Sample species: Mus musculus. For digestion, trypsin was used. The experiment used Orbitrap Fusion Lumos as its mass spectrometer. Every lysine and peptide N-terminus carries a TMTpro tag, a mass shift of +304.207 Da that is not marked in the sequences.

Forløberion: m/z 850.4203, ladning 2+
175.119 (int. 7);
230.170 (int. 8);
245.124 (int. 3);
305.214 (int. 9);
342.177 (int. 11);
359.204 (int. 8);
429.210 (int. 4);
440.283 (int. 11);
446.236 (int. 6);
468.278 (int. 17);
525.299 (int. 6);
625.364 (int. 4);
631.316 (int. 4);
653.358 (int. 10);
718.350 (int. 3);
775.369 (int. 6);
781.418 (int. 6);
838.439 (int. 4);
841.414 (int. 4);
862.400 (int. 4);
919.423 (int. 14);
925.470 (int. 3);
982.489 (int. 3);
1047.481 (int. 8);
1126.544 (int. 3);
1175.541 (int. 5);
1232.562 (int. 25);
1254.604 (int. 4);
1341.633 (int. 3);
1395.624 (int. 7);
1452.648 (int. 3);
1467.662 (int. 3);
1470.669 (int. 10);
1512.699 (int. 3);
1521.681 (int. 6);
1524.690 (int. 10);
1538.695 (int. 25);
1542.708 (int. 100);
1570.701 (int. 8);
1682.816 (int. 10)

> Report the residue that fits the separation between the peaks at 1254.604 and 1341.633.
Gap 87.029: serine (S), residue mass 87.032.

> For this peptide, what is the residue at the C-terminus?
R = arginine.

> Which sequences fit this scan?
YGQQGSGSGQSPSR
Certainty: very strong, 99%

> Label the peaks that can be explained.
[(175.119, "y1"), (245.124, "y2-17"), (305.214, "cleaved tag"), (342.177, "y3-17"), (359.204, "y3"), (429.210, "y4-17"), (440.283, "a1"), (446.236, "y4"), (468.278, "b1"), (525.299, "b2"), (625.364, "a3"), (631.316, "y6"), (653.358, "b3"), (718.350, "y7"), (775.369, "y8"), (781.418, "b4"), (838.439, "b5"), (841.414, "p-18^2+"), (862.400, "y9"), (919.423, "y10"), (925.470, "b6"), (982.489, "b7"), (1047.481, "y11"), (1126.544, "b9"), (1175.541, "y12"), (1232.562, "y13"), (1254.604, "b10"), (1341.633, "b11")]

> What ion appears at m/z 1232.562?
Assignment for m/z 1232.562: y13, i.e. the last 13 residues (GQQGSGSGQSPSR), charge 1+.

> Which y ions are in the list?
y1, y3, y4, y6, y7, y8, y9, y10, y11, y12 and y13.

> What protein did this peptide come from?
Hornerin (HRNR, Q86YZ3, Homo sapiens), residues 649 to 662.